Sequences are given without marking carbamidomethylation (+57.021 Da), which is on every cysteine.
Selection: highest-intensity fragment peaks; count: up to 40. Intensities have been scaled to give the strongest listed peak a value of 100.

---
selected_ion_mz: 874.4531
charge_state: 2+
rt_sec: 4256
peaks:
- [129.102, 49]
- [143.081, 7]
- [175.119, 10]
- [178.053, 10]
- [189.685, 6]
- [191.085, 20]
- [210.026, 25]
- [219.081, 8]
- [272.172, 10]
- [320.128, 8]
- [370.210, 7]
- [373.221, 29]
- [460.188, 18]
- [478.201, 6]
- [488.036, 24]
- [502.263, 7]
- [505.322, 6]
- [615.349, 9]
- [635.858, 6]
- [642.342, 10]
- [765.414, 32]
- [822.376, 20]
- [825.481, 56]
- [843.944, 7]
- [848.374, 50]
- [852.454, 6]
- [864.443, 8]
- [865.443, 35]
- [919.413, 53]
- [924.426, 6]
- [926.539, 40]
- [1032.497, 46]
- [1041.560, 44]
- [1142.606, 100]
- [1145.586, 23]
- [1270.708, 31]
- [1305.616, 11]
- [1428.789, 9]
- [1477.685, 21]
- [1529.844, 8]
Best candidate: SMTGTKTDTPILETPR, 99%
Modifications: none
Explained intensity: 58%
Cleavages seen: 12 of 15
Neutral mass: 1746.892 Da
Matched peaks: 175.119 -> y1 +R; 272.172 -> y2 +P; 373.221 -> y3 +T; 502.263 -> y4 +E; 615.349 -> y5 +L; 825.481 -> y7 +PI; 926.539 -> y8 +T; 1041.560 -> y9 +D; 1142.606 -> y10 +T; 1270.708 -> y11 +K; 635.858 -> y11(2+); 1428.789 -> y13 +GT; 1529.844 -> y14 +T; 765.414 -> y14(2+); 219.081 -> b2 +SM; 320.128 -> b3 +T; 478.201 -> b5 +GT; 822.376 -> b8 +KTD; 460.188 -> b5-H2O; 191.085 -> a2; 865.443 -> parent-H2O(2+)

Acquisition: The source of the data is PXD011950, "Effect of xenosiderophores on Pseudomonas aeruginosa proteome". The biological source of the sample is Pseudomonas aeruginosa PAO1. Proteolysis: trypsin. Spectra were acquired on Q Exactive.